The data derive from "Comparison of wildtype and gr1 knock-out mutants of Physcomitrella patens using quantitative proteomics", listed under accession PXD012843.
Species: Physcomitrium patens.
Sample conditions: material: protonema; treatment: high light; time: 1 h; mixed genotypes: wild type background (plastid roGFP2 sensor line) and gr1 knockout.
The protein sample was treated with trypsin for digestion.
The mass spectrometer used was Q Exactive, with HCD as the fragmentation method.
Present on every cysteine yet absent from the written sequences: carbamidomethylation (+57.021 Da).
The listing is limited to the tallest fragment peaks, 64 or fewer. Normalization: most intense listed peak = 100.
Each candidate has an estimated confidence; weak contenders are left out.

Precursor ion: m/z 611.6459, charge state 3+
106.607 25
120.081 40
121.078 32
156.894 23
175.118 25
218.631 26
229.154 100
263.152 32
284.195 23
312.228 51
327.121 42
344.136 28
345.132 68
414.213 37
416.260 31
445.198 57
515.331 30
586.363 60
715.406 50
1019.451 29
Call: YHLYSPEEVEAVIQR
Estimated probability: 99%
Modified residues: none; Chemical formula: C83H125N21O26; Theoretical neutral mass: 1831.9105 Da; Error: +2.9 ppm; Share of listed intensity explained: 35%; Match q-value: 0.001; Protein's organism: Physcomitrium patens; Measured neutral mass: 1831.916 Da; Residues whose order the peaks leave open: Y1-L3, Y4-E8, I13-Q14
Labelled peaks: 175.12 (y1) | 284.20 (internal-AVI) | 414.21 (b3) | 416.26 (y3) | 515.33 (y4) | 586.36 (y5) | 715.41 (y6) | 1019.45 (b8)